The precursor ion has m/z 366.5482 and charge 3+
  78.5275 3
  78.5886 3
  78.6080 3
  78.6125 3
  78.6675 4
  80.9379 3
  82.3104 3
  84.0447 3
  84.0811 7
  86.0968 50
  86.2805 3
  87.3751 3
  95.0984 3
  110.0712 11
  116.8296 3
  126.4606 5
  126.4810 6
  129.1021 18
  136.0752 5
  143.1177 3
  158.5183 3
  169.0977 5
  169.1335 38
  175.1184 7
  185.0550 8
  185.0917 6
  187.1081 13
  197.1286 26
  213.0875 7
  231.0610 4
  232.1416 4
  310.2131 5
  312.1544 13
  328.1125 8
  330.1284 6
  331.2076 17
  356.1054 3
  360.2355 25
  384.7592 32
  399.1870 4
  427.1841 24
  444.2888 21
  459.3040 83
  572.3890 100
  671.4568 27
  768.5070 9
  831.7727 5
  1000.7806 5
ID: VDDPVIVGRK - 0.99
Modifications: none; Chemical formula: C48H84N14O15; Explained intensity: 78%; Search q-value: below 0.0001; Organism: Sordaria macrospora; Precursor neutral mass: 1096.623 Da; Order not shown by the fragments: V1-D3, G8-K10
Fragment ions: 84.0811 immonium K-NH3, 86.0968 immonium L/I, 129.1021 y_1-H2O, 169.1335 int. PV-CO, 185.0917 int. DP-CO, 187.1081 a_2, 197.1286 int. PV, 213.0875 int. DP, 231.0610 int. DD, 310.2131 int. PVI, 312.1544 int. DPV, 328.1125 int. DDP, 330.1284 b_3, 360.2355 y_3, 384.7592 y_7++, 399.1870 a_4, 427.1841 b_4, 459.3040 y_4, 572.3890 y_5, 671.4568 y_6, 768.5070 y_7

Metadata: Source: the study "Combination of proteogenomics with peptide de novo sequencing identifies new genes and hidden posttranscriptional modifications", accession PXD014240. Sample origin: Sordaria macrospora. Sample details: strain: R19027 (wild type); genotype: wild type; genome: PRJNA391581; material: mycelium; time: 7 days; medium: BMM liquid medium; method: trypsin digestion, pH 8. The proteins had been digested by trypsin.